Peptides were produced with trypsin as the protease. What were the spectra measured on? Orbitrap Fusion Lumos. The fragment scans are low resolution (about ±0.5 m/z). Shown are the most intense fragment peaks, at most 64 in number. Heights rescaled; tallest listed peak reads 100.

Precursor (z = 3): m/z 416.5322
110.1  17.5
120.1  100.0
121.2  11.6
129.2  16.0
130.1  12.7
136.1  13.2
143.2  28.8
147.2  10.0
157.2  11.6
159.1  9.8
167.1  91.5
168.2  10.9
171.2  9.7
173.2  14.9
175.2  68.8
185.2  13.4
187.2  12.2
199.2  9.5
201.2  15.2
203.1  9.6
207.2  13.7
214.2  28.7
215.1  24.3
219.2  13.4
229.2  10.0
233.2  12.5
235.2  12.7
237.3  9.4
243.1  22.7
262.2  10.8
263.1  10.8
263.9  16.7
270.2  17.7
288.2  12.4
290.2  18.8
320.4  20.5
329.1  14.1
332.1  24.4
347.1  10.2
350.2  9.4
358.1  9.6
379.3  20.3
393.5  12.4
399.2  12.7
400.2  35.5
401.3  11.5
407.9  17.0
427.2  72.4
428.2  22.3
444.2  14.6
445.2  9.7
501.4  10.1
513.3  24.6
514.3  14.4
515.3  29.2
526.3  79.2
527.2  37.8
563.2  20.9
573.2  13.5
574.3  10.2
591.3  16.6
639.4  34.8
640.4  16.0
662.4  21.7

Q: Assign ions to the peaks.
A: y1 = 175.2 | y2 = 290.2 | y3 = 427.2 | y4 = 526.3 | y5 = 639.4 | y5^2 = 320.4 | y1-18 = 157.2 | b2-17 = 243.1 | b3-17 = 358.1 | imm(H) = 110.1 | imm(F) = 120.1 | y3 13C = 428.2 | y5 13C = 640.4

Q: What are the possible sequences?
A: QMDSFIVHDR
Certainty: high

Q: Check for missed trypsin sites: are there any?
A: No site was missed.

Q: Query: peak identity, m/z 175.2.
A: Ion: y1. m/z: 175.2. Corresponds to the last residue (R), charge 1+.